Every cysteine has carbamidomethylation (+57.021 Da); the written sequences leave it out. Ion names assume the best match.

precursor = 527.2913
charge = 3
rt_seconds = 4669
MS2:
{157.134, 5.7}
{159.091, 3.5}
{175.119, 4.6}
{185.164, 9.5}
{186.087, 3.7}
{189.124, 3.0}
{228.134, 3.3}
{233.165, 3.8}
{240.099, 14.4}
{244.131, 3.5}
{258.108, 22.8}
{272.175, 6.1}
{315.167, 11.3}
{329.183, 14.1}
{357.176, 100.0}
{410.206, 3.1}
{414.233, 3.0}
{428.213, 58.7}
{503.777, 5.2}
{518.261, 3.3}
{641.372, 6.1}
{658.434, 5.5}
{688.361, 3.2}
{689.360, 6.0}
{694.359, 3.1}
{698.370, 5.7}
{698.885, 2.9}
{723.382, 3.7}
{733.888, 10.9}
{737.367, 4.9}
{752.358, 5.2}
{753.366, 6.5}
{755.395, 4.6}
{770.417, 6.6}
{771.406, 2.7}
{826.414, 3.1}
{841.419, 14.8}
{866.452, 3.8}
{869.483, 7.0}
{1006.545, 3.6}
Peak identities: 175.119 y1 +R; 641.372 y5; 770.417 y6 +E; 869.483 y7 +V; 1006.545 y8 +H; 503.777 y8^2+; 698.370 y11^2+ +ELF; 733.888 y12^2+ +A; 689.360 y11-H2O^2+; 694.359 b12-H2O^2+; 157.134 a2
ID: IAELFHVEPQLQR
Reliability: 99%
Modifications: none
Molecular formula: C72H114N20O20
Precursor mass error: +0.2 ppm
Intensity explained: 16%
Bonds covered: 7 of 12
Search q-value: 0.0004
Residues whose order the peaks leave open: E3-F5, P9-Q12

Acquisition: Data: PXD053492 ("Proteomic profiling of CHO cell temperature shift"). Source organism: Cricetulus griseus. Recorded for this sample: strain: CHO-K1 (monoclonal antibody producing); material: cells; medium: SFM-II; treatment: temperature shift to 31 °C. The enzyme used for digestion was trypsin. Precursors were fragmented using HCD; instrument: Orbitrap Eclipse.